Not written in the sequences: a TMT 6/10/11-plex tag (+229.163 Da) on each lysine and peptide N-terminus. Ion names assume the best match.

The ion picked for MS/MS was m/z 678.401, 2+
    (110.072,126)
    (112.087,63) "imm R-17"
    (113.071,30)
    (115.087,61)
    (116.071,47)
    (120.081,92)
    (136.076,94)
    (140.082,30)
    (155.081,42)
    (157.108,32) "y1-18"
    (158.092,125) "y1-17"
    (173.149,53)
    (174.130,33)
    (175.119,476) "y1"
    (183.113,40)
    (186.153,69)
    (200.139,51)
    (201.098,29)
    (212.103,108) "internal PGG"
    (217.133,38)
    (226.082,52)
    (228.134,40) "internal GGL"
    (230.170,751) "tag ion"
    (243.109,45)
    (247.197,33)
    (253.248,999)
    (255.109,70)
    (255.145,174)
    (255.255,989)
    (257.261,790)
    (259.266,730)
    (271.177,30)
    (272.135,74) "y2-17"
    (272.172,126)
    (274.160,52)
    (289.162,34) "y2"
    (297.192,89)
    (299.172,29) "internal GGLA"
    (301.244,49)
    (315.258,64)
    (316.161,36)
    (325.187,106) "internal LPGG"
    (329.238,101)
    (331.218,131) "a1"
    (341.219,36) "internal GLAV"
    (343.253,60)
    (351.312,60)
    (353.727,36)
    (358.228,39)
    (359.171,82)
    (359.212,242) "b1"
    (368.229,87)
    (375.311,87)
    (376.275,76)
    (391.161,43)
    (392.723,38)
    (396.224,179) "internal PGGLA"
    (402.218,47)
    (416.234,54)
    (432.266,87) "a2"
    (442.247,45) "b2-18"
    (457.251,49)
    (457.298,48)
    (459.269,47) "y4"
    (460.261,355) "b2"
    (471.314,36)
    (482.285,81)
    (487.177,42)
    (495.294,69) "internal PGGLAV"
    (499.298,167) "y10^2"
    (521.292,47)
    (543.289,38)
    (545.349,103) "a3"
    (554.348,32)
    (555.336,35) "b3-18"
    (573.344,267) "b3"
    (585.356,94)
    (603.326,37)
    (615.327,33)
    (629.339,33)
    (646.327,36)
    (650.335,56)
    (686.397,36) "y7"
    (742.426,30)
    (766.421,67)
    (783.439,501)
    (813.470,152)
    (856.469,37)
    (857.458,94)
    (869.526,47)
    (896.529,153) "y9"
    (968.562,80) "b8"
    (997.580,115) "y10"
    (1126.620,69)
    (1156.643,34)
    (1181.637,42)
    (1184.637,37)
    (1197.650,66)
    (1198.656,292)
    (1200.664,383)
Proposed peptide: ETLPGGLAVNR
Certainty: high
PTMs: only the fixed ones
Chemical formula: C56[13C]4H103N16[15N]O18
Calculated mass: 1354.7772 Da
From protein: Cytidyltransferase-like domain-containing protein (KIW84_024595, A0A9D4YHA1)
Residues: 118-128
Precursor neutral mass: 1354.787 Da
Order not fixed by the main ion series: G5-L7

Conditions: Sampled organism(s): Lathyrus oleraceus subsp. oleraceus. Enzyme: trypsin. The instrument in this experiment was Q Exactive.